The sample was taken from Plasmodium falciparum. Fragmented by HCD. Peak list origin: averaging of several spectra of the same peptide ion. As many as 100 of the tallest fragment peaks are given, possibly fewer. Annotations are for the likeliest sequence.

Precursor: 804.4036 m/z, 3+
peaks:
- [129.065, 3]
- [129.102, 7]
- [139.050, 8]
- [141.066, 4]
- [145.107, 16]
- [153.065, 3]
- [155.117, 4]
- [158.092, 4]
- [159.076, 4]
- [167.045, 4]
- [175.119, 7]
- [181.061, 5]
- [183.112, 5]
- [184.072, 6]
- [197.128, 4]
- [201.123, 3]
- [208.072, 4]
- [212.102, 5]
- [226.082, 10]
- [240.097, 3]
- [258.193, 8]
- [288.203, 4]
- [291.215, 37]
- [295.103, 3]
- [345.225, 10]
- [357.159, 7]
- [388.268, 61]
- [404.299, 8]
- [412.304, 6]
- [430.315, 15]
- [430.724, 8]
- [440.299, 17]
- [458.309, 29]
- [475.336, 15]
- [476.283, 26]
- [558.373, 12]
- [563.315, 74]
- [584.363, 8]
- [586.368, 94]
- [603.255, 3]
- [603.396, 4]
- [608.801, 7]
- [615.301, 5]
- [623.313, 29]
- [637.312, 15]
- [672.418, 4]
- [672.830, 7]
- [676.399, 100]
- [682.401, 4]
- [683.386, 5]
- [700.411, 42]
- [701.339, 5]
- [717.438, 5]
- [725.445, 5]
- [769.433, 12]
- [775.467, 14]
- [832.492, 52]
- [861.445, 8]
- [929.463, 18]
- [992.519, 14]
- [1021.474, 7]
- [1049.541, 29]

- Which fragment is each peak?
  175.119 y(1)+, 288.203 y(2)+, 476.283 y(4)+, 563.315 y(5)+, 676.399 y(6)+, 775.467 y(7)+, 832.492 y(8)+, 992.519 y(9)+, 1049.541 y(10)+, 258.193 b(1)+, 345.225 b(2)+, 458.309 b(3)+, 586.368 b(4)+, 700.411 b(5)+, 158.092 y(1)-NH3+, 440.299 b(3)-H2O+, 682.401 b(5)-H2O+, 683.386 b(5)-NH3+, 430.315 a(3)+, 558.373 a(4)+, 672.418 a(5)+, 129.065 int(GA), 141.066 int(TG-H2O), 159.076 int(TG), 183.112 int(SL-H2O), 201.123 int(SL), 145.107 intact tag

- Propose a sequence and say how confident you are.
  [iTRAQ4plex]-LSLQNC[Carbamidomethyl]C[Carbamidomethyl]LTGAGC[Carbamidomethyl]GVLSSTLR [0.99]

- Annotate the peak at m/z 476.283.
  The identity of the m/z 476.283 peak is y(4)+: the last 4 residues (STLR), charge 1+.